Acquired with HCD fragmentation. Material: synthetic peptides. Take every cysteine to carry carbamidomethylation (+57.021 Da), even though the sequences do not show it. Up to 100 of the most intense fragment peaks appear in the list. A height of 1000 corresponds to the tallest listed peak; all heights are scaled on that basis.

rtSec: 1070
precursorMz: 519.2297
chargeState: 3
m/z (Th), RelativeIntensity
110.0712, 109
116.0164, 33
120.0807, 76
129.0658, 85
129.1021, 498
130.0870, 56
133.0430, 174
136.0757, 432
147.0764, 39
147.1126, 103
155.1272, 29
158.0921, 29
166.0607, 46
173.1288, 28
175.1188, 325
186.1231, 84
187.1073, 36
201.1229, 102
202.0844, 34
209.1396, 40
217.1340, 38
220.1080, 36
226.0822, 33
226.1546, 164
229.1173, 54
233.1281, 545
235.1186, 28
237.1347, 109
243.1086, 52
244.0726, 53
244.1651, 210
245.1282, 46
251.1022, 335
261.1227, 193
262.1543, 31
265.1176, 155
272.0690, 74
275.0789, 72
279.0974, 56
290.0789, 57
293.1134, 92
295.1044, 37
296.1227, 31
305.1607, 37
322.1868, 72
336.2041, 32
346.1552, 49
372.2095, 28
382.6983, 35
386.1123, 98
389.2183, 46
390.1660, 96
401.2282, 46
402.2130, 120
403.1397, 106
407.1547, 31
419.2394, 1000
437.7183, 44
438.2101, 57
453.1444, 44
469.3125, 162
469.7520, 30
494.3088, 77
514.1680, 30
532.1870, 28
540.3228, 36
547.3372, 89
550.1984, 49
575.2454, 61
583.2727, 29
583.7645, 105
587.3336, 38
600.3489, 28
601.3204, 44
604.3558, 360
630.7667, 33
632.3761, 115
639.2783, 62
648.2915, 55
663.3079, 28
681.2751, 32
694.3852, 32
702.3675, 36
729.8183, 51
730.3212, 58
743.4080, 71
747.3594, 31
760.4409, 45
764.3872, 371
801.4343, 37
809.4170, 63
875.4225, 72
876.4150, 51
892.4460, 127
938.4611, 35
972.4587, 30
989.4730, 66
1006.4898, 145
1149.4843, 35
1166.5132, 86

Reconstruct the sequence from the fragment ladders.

The precursor m/z of 519.2297 at charge 3+ translates to a neutral mass of 1554.667 Da.

y series, read from the C-terminus, beginning at water plus a proton (19.018):
y1 175.1188: +156.1010 = R
y2 322.1868: +147.0680 = F
y3 419.2394: +97.0526 = P
y4 547.3372: +128.0978 = K
y5 604.3558: +57.0186 = G
y6 764.3872: +160.0314 = C(+57.02)
y7 892.4460: +128.0588 = Q
y8 1006.4898: +114.0438 = N
y9 1166.5132: +160.0234 = C(+57.02)
Taking the last y ion from MH+ leaves 389.16 = a gap, not read here

b-ion series, N-terminus onward, starting at 1.007 (a proton):
b2 261.1227: +260.1154 = a gap consistent with L/I + M(+15.99), or P + Y
b3 390.1660: +129.0433 = E
b4 550.1984: +160.0324 = C(+57.02)

Together the steps give {260.1154}ECNQCGKPFR, with each open stretch written as its mass.

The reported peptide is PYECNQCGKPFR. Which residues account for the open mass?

260.1154 Da is PY, whose residues add up to 260.116.
The whole peptide comes to 1554.671 Da, against 1554.667 measured.

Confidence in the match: 99%
Peak annotations: 120.0807 -> imm. F, 133.0430 -> imm. C(cam), 136.0757 -> imm. Y, 158.0921 -> y1-NH3, 175.1188 -> y1, 186.1231 -> int(GK), 217.1340 -> int(PF-CO), 226.1546 -> int(KP), 233.1281 -> a2, 243.1086 -> b2-H2O, 245.1282 -> int(PF), 261.1227 -> b2, 265.1176 -> int(YE-CO), 272.0690 -> int(EC-H2O), 275.0789 -> int(CN), 290.0789 -> int(EC), 293.1134 -> int(YE), 305.1607 -> y2-NH3, 322.1868 -> y2, 346.1552 -> int(CGK), 382.6983 -> y6^2, 390.1660 -> b3, 401.2282 -> y3-H2O, 402.2130 -> y3-NH3, 403.1397 -> int(CNQ), 419.2394 -> y3, 438.2101 -> y7-NH3^2, 453.1444 -> int(YEC), 532.1870 -> b4-H2O, 547.3372 -> y4, 550.1984 -> b4, 575.2454 -> y9-NH3^2, 583.7645 -> y9^2, 587.3336 -> y5-NH3, 604.3558 -> y5, 639.2783 -> y10-H2O^2, 648.2915 -> y10^2, 729.8183 -> y11^2, 730.3212 -> y11^2 13C, 747.3594 -> y6-NH3, 764.3872 -> y6, 875.4225 -> y7-NH3, 892.4460 -> y7, 989.4730 -> y8-NH3, 1006.4898 -> y8, 1149.4843 -> y9-NH3, 1166.5132 -> y9